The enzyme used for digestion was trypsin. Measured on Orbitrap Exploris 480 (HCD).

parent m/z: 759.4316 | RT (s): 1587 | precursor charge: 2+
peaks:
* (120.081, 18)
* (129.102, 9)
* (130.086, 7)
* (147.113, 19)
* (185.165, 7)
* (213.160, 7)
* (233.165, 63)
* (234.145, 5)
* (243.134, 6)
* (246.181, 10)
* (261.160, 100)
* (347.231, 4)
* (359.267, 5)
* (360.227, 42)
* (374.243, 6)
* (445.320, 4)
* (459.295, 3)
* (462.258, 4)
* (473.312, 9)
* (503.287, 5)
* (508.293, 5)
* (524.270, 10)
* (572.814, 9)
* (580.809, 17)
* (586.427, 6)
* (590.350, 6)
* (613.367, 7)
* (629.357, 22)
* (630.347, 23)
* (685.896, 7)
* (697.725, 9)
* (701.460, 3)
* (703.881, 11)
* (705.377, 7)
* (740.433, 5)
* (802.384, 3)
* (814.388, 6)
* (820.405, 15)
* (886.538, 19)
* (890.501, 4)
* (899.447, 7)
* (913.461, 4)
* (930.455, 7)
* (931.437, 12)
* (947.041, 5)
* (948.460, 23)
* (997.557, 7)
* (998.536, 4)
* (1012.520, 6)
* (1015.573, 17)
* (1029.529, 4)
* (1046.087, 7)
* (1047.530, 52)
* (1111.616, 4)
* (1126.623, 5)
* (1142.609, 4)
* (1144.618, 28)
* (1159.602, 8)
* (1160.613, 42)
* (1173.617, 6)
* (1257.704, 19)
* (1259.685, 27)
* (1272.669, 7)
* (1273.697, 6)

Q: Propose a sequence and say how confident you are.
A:
  FLIEEGQDKVLVK (0.99)

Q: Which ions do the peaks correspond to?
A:
| m/z | ion |
|---|---|
| 120.081 | imm(F) |
| 129.102 | y1-H2O |
| 130.086 | y1-NH3 |
| 147.113 | y1 |
| 185.165 | internal-VL-CO |
| 213.160 | internal-VL |
| 233.165 | a2 |
| 243.134 | internal-IE |
| 246.181 | y2 |
| 261.160 | b2 |
| 359.267 | y3 |
| 374.243 | b3 |
| 503.287 | b4 |
| 508.293 | y9++ |
| 572.814 | y10++ |
| 586.427 | y5 |
| 629.357 | y11++ |
| 685.896 | y12++ |
| 701.460 | y6 |
| 886.538 | y8 |
| 997.557 | y9-H2O |
| 1015.573 | y9 |
| 1144.618 | y10 |
| 1159.602 | b10 |
| 1257.704 | y11 |
Further peaks fit a co-eluting peptide: IFVIVQDDKDLSK [z=2] - y2 234.145, y3 347.231, b3 360.227, y4 462.258, b4 473.312, y5 590.350, y6 705.377, y7 820.405, y8 948.460, y9 1047.530, y10 1160.613, b10 1173.617, y11 1259.685